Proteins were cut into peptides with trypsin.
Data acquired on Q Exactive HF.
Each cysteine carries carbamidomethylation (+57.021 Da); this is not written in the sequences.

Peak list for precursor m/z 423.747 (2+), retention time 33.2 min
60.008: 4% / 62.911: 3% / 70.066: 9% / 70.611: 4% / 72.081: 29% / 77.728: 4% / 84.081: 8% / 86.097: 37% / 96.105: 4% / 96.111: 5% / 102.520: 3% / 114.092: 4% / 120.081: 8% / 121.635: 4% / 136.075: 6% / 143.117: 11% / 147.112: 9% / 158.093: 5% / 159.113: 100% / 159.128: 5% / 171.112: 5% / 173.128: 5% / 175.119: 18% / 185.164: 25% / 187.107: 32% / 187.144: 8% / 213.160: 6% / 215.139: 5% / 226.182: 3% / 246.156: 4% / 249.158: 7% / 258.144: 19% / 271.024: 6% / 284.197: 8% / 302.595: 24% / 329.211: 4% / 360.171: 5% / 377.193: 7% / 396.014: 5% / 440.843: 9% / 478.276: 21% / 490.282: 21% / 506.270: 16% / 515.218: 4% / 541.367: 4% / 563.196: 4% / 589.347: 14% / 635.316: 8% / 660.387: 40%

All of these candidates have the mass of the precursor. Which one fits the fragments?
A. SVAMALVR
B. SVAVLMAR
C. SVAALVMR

Answer: B

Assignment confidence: 99%
Ion assignments: a2+ (159.113), y6+ (660.387), L/I immonium (86.097), b2+ (187.107), V immonium (72.081), internal-VL-CO (185.164), y4+ (490.282), b3+ (258.144), y1+ (175.119), y5+ (589.347), internal-VA-CO (143.117), internal-AVL (284.197), y3+ (377.193), internal-VL (213.160), y1-NH3+ (158.093), y3-NH3+ (360.171), internal-VA (171.112), y2+ (246.156)